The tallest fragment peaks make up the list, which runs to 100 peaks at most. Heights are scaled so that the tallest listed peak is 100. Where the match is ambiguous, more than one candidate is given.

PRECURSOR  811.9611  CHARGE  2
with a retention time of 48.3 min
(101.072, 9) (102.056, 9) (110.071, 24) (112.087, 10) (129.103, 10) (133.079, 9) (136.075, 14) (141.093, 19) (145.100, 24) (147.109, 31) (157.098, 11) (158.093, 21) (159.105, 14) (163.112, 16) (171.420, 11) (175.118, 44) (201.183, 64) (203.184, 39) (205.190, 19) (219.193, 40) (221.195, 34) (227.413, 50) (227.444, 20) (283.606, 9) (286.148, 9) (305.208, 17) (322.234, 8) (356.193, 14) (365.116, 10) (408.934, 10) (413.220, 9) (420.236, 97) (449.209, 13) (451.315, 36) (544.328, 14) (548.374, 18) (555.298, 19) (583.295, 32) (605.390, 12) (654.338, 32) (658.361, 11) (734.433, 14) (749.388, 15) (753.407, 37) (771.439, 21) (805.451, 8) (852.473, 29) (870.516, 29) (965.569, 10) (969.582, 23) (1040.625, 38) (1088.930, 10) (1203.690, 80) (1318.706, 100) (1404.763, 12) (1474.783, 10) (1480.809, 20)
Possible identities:
- (itraq8)-DYAVVLNQLGAR	99%
Calculated mass: 1621.9095 Da | Bonds covered: 8 of 11 | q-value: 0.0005 | Measured neutral mass: 1621.908 Da | Order not fixed by the main ion series: Q8-A11
Explained peaks: 420.24 = b1, 1203.69 = y11, 175.12 = y1, 1040.63 = y10, 753.41 = b4, 583.30 = b2, 654.34 = b3, 852.47 = b5, 870.52 = y8, 969.58 = y9, 771.44 = y7, 158.09 = y1-NH3, 555.30 = a2, 136.08 = immonium Y, 544.33 = y5, 356.19 = int(LNQ), 658.36 = y6, 965.57 = b6, 112.09 = immonium R-NH3, 101.07 = immonium Q, 286.15 = y3-NH3

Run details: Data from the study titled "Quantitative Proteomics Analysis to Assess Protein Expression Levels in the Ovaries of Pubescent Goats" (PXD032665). Sample source (organism): Capra hircus. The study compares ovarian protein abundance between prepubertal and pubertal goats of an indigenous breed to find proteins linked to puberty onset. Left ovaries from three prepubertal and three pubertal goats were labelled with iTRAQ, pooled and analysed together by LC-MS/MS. Recorded for this sample: strain: Anhui white goat; material: ovary; itraq mix: prepubertal and pubertal ovaries. The protein sample was treated with trypsin for digestion. MS used: Q Exactive HF.